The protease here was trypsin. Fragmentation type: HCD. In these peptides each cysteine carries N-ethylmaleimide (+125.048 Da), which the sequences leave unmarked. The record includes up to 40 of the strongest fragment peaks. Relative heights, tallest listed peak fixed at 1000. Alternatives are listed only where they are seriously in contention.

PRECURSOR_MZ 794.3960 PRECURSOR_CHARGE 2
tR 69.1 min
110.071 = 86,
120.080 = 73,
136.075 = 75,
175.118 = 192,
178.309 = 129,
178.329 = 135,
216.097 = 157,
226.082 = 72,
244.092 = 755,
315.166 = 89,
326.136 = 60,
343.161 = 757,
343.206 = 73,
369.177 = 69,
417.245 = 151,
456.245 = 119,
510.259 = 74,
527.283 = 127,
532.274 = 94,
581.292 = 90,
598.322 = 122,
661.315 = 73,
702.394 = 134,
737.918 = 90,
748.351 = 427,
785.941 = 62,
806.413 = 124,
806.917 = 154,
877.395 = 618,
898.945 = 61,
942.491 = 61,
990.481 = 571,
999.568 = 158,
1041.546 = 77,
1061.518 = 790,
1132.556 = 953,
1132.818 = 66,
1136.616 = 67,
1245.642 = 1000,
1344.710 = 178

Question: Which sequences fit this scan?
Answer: NEVLAALESEDLER (high)

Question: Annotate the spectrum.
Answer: {"y1+": 175.12, "a2+": 216.10, "b2-H2O+": 226.08, "b2+": 244.09, "a3+": 315.17, "b3-NH3+": 326.14, "b3+": 343.16, "y3+": 417.25, "b4+": 456.25, "b5-NH3+": 510.26, "b5+": 527.28, "y4+": 532.27, "b6-NH3+": 581.29, "b6+": 598.32, "y5+": 661.32, "y6+": 748.35, "y7+": 877.40, "y8+": 990.48, "y9+": 1061.52, "y10+": 1132.56, "y11+": 1245.64, "y12+": 1344.71}

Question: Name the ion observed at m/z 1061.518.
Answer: You are looking at y9+ at m/z 1061.518, which corresponds to the last 9 residues (ALESEDLER), charge 1+.

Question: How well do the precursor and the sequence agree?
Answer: The theoretical m/z is 794.3967, which gives an error of -0.8 ppm.

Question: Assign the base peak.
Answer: That's y11+ at m/z 1245.642, in other words the last 11 residues (LAALESEDLER), charge 1+.